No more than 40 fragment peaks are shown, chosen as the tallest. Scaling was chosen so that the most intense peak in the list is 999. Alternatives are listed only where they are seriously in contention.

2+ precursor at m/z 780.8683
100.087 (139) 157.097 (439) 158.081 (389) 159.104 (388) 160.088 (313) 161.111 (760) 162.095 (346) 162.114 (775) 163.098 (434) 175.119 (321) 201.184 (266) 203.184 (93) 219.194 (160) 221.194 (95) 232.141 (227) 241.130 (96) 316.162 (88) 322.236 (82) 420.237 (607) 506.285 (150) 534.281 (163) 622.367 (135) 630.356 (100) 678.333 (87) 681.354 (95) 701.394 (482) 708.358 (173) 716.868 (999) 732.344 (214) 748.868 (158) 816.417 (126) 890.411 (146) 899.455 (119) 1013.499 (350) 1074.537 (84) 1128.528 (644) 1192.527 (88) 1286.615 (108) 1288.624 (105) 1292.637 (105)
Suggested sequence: [iTRAQ8plex]-DNM[Oxidation]DASLATM[Oxidation]R, 90%
Calculated mass: 1559.7226 Da
Precursor error: -0.4 ppm
Matched intensity: 24%
Bonds covered: 3 of 10
Source protein: Uncharacterized protein (PHATRDRAFT_34564, B7FV71)
Residues: 73-83
Taxon: Phaeodactylum tricornutum
Precursor neutral mass: 1559.722 Da
Stretches of unproven order: M3-M10
Identified fragments: 420.237 (b1) | 701.394 (y7-CH4SO) | 175.119 (y1) | 732.344 (b4-CH4SO) | 534.281 (b2) | 748.868 (precursor-CH4SO²⁺) | 506.285 (a2) | 890.411 (b6-CH4SO) | 816.417 (y8-CH4SO) | 630.356 (y6-CH4SO) | 1074.537 (b8-CH4SO)

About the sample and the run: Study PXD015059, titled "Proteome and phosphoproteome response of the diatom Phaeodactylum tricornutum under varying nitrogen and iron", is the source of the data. The material is from Phaeodactylum tricornutum. Conditions of this sample: material: cells. The digesting enzyme was trypsin. Instrument: LTQ Orbitrap Velos.